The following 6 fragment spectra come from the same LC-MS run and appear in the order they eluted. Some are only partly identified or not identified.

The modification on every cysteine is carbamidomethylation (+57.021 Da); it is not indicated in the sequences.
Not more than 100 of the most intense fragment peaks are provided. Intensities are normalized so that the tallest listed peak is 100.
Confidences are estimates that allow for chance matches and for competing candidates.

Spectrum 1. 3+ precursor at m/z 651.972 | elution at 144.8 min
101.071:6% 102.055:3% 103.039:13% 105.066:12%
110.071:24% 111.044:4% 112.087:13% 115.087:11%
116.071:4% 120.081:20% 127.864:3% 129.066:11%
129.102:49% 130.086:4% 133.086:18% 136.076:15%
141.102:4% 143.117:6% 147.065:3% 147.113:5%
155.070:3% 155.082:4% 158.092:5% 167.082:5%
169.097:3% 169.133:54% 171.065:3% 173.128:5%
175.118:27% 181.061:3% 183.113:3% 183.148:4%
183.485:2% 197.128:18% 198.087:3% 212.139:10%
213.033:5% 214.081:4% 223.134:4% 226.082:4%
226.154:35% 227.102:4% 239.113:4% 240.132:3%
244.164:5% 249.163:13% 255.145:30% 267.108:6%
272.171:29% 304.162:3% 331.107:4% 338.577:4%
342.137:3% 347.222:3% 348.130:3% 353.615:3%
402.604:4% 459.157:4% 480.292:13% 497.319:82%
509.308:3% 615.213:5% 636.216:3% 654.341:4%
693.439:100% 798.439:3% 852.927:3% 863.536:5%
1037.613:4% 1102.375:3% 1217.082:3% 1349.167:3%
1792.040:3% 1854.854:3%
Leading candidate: S[+79.9663]CSM[+15.9949]NQLSSGIPVPKPR (70%) or SCS[+79.9663]M[+15.9949]NQLSSGIPVPKPR (15%)
Organism: Homo sapiens
Matched peaks (top candidate): 175.12 = y1, 272.17 = y2, 497.32 = y4, 249.16 = y4 2+, 693.44 = y6, 347.22 = y6 2+, 863.54 = y8, 1037.61 = y10, 158.09 = y1-NH3, 255.15 = y2-NH3, 480.29 = y4-NH3, 101.07 = imm Q, 112.09 = imm R-NH3

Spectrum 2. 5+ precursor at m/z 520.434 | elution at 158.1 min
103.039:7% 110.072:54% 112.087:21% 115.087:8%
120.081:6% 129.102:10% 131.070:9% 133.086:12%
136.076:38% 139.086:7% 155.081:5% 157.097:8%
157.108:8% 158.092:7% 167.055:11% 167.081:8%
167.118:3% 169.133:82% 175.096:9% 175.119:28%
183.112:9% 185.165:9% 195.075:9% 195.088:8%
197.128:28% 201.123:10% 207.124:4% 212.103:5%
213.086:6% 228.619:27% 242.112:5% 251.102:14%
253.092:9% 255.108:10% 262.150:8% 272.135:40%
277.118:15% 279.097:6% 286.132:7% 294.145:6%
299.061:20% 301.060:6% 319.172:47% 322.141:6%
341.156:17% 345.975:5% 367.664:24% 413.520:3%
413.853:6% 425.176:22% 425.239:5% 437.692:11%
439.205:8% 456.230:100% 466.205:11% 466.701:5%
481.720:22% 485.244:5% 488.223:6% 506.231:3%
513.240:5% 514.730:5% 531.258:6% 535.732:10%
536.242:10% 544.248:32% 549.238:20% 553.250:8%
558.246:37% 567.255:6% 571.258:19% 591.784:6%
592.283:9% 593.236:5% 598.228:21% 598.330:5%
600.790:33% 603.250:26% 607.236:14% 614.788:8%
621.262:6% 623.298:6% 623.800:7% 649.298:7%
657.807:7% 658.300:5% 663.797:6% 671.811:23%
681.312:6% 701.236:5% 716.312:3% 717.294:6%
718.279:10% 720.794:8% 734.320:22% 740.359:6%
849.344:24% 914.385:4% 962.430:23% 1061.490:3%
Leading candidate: RDS[+79.9663]FDDRGPSLNPVLDYDHGSR (99%)
Modifications: phosphorylation on S3
Molecular formula: C106H161N34O41P
Matched intensity: 71%
Bond coverage: 12 of 21
Organism: Homo sapiens
Matched peaks: 175.12 = y1, 262.15 = y2, 319.17 = y3, 456.23 = y4, 228.62 = y4 2+, 571.26 = y5, 286.13 = y5 2+, 734.32 = y6, 367.66 = y6 2+, 849.34 = y7, 425.18 = y7 2+, 962.43 = y8, 481.72 = y8 2+, 1061.49 = y9, 531.26 = y9 2+, 272.14 = b2, 607.24 = b10 2+, 720.79 = b12 2+, 157.11 = y1-H2O, 158.09 = y1-NH3, 439.21 = y4-NH3, 553.25 = y5-H2O, 716.31 = y6-H2O, 717.29 = y6-NH3, 255.11 = b2-NH3, 341.16 = b3-H3PO4, 488.22 = b4-H3PO4, 603.25 = b5-H3PO4, 718.28 = b6-H3PO4, 437.69 = b7-H3PO4 2+, 466.21 = b8-H3PO4 2+, 514.73 = b9-H3PO4 2+, 558.25 = b10-H3PO4 2+, 598.23 = b10-H2O 2+, 614.79 = b11-H3PO4 2+, 671.81 = b12-H3PO4 2+, 155.08 = internal-GP, 169.13 = internal-PV-CO, 183.11 = internal-SL-H2O, 195.09 = internal-HG, 197.13 = internal-PV, 201.12 = internal-SL, 212.10 = internal-NP, 242.11 = internal-GPS, 251.10 = internal-DY-CO, 253.09 = internal-DH, 279.10 = internal-DY, 425.24 = internal-PVLD, 110.07 = imm H, 112.09 = imm R-NH3, 120.08 = imm F, 136.08 = imm Y

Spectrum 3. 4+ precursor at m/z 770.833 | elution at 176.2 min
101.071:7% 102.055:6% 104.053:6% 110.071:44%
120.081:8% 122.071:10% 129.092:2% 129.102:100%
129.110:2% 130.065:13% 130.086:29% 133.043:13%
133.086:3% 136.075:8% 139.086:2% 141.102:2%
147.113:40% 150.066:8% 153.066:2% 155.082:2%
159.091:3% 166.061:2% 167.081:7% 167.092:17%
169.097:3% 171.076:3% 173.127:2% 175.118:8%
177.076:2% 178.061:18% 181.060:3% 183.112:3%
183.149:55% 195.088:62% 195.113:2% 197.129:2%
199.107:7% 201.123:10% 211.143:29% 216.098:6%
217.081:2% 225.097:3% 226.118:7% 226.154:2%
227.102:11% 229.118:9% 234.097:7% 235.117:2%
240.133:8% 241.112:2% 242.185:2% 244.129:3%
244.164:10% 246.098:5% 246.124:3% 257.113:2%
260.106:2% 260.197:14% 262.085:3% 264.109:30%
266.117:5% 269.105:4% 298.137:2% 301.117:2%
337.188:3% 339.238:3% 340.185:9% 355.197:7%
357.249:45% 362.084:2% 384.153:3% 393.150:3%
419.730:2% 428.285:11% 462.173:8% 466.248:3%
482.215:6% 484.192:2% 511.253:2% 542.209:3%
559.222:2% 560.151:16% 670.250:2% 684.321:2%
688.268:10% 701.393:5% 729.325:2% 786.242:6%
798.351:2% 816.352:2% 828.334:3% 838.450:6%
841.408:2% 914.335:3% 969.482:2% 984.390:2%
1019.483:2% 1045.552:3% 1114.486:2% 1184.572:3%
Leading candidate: GHS[+79.9663]ES[+79.9663]PEKPLEGNTCLSQMHSWAPLK (95%)
Modifications: phosphorylation on S3 and phosphorylation on S5
Molecular formula: C125H196N36O47P2S2
Matched intensity: 58%
Bond coverage: 10 of 25
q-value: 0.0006
Organism: Homo sapiens
Matched peaks: 147.11 = y1, 260.20 = y2, 357.25 = y3, 428.29 = y4, 701.39 = y6, 838.45 = y7, 419.73 = y7 2+, 969.48 = y8, 1184.57 = y10, 195.09 = b2, 362.08 = b3, 129.10 = y1-H2O, 130.09 = y1-NH3, 242.19 = y2-H2O, 339.24 = y3-H2O, 177.08 = b2-H2O, 264.11 = b3-H3PO4, 393.15 = b4-H3PO4, 560.15 = b5-H3PO4, 786.24 = b7-H3PO4, 914.34 = b8-H3PO4, 167.09 = a2, 337.19 = internal-PEK-H2O, 340.19 = internal-PLE, 355.20 = internal-PEK, 482.22 = internal-HSWA, 484.19 = internal-SQMH, 511.25 = internal-PLEGN, 101.07 = imm Q, 102.06 = imm E, 104.05 = imm M, 110.07 = imm H, 133.04 = imm C(cam), 159.09 = imm W

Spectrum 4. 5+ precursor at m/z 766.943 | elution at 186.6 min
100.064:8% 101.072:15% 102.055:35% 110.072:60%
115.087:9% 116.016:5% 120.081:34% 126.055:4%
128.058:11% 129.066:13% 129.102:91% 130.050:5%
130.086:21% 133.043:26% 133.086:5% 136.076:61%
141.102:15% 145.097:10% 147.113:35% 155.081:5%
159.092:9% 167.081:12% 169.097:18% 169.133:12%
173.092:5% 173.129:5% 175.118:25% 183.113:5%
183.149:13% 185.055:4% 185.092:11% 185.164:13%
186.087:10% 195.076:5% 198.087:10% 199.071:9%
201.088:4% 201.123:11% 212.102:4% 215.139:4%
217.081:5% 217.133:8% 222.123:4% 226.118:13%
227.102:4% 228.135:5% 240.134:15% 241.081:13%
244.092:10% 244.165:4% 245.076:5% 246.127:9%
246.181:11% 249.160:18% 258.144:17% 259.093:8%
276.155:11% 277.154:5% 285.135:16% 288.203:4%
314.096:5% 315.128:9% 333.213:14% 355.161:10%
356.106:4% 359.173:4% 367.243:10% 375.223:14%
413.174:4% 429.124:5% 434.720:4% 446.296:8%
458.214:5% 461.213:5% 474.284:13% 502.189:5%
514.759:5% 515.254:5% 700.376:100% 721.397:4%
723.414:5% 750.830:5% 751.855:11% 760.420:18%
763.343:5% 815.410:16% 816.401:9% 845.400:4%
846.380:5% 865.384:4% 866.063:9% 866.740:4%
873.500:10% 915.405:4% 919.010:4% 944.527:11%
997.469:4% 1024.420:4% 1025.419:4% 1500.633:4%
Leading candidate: LYFHSDTCLPLRPQEM[+15.9949]EVDS[+79.9663]EDEKDPEWLR (90%)
Modifications: oxidation on M16 and phosphorylation on S20
Molecular formula: C163H245N42O59PS2
Matched intensity: 39%
Bond coverage: 8 of 29
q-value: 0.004
Organism: Homo sapiens
Matched peaks: 175.12 = y1, 288.20 = y2, 474.28 = y3, 700.38 = y5, 815.41 = y6, 277.15 = b2, 763.34 = b6, 1024.42 = b8, 750.83 = y12-H3PO4 2+, 846.38 = b7-H2O, 249.16 = a2, 355.16 = internal-PQE, 367.24 = internal-PLR, 721.40 = internal-PLRPQE, 101.07 = imm Q, 102.06 = imm E, 110.07 = imm H, 120.08 = imm F, 133.04 = imm C(cam), 136.08 = imm Y, 159.09 = imm W, 1025.42 = b8 isotope

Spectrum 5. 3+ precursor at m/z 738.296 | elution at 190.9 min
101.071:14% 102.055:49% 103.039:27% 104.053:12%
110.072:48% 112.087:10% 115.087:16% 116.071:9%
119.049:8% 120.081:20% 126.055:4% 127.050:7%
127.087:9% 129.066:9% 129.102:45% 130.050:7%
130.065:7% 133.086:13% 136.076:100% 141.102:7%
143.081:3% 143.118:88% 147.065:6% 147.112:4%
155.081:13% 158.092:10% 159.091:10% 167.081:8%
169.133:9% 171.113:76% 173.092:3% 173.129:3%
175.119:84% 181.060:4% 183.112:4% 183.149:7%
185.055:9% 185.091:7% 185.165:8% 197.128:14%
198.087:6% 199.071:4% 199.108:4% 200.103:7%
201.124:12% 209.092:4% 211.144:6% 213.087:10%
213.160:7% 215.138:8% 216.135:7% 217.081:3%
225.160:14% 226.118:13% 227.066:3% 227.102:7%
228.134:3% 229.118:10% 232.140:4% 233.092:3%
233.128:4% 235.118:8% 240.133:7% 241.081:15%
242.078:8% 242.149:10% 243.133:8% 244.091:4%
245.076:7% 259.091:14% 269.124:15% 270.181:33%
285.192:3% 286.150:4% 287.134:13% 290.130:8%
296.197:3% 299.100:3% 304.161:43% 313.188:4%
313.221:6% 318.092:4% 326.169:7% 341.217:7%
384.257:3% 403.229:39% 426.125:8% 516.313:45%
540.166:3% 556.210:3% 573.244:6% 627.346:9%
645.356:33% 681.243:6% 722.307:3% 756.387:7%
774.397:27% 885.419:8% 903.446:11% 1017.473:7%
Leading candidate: GLVAAYS[+79.9663]GDS[+79.9663]DNEEELVER (80%) or GLVAAY[+79.9663]S[+79.9663]GDSDNEEELVER (15%)
Organism: Homo sapiens
Matched peaks (top candidate): 175.12 = y1, 304.16 = y2, 403.23 = y3, 516.31 = y4, 645.36 = y5, 774.40 = y6, 903.45 = y7, 171.11 = b2, 270.18 = b3, 341.22 = b4, 158.09 = y1-NH3, 286.15 = y2-H2O, 287.13 = y2-NH3, 627.35 = y5-H2O, 756.39 = y6-H2O, 143.12 = a2, 313.22 = a4, 115.09 = internal-AA-CO, 143.08 = internal-AA, 185.17 = internal-LV-CO, 201.12 = internal-VE-CO, 213.16 = internal-LV, 215.14 = internal-EL-CO, 229.12 = internal-VE, 241.08 = internal-EE-H2O, 242.15 = internal-VAA, 243.13 = internal-EL, 244.09 = internal-NE, 259.09 = internal-EE, 102.06 = imm E, 112.09 = imm R-NH3, 136.08 = imm Y

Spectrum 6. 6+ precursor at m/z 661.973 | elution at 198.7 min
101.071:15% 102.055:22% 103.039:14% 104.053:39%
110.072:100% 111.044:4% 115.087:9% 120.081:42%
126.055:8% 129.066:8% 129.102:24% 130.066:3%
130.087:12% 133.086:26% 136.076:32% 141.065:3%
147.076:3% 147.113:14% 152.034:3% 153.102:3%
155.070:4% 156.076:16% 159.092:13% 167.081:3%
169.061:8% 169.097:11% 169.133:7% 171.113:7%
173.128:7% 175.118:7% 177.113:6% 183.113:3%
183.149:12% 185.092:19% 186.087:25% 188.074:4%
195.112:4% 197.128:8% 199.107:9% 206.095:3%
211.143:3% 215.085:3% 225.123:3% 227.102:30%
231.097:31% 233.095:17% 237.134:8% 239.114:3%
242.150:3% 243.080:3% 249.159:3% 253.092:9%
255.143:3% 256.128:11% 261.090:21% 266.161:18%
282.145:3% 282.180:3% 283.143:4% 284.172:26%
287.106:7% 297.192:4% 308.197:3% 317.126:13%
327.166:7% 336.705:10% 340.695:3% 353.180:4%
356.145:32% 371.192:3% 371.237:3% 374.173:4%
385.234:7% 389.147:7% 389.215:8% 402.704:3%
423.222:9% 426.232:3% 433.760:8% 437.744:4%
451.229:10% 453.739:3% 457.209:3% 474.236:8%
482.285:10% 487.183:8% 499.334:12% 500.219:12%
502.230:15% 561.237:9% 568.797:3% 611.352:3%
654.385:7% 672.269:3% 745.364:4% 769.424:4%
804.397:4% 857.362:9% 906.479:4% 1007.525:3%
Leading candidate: MELGAPEEMGQVPPLDSRPSS[+79.9663]PALY[+79.9663]FTHDASLVHK (25%) or MELGAPEEMGQVPPLDS[+79.9663]RPSS[+79.9663]PALYFTHDASLVHK (20%) or MELGAPEEMGQVPPLDSRPS[+79.9663]S[+79.9663]PALYFTHDASLVHK (20%) or MELGAPEEMGQVPPLDSRPS[+79.9663]SPALY[+79.9663]FTHDASLVHK (5%)
Matched peaks (top candidate): 147.11 = y1, 284.17 = y2, 654.39 = y6, 769.42 = y7, 906.48 = y8, 453.74 = y8 2+, 1007.53 = y9, 261.09 = b2, 374.17 = b3, 502.23 = b5, 857.36 = b8, 129.10 = y1-H2O, 130.09 = y1-NH3, 266.16 = y2-H2O, 568.80 = y10-H2O 2+, 243.08 = b2-H2O, 233.10 = a2, 474.24 = a5, 242.15 = internal-LGA, 282.18 = internal-PAL, 308.20 = internal-PPL, 317.13 = internal-MGQ, 356.15 = internal-PEE, 371.19 = internal-ELGA, 423.22 = internal-PPLD, 487.18 = internal-PEEM, 672.27 = internal-PEEMGQ, 101.07 = imm Q, 102.06 = imm E, 104.05 = imm M, 110.07 = imm H, 120.08 = imm F, 136.08 = imm Y

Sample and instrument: Derived from Homo sapiens. Phosphoproteomics of human multiple myeloma cell lines to study RAS-related signaling. Here two lines, MM.1S and AMO-1, are profiled in three biological replicates each, label-free. Cells lysed in guanidine HCl, trypsin digested, desalted on C18, phosphopeptides enriched by Fe3+-IMAC; nanoLC 3.5 h gradient on C18, Q Exactive Plus, data-dependent HCD, label-free. Experimental condition: health: multiple myeloma; strain: MM.1S; extract: phosphopeptide enrichment (Fe3+-IMAC). Cleavage enzyme: trypsin. Mass spectrometer Q Exactive Plus, fragmentation HCD.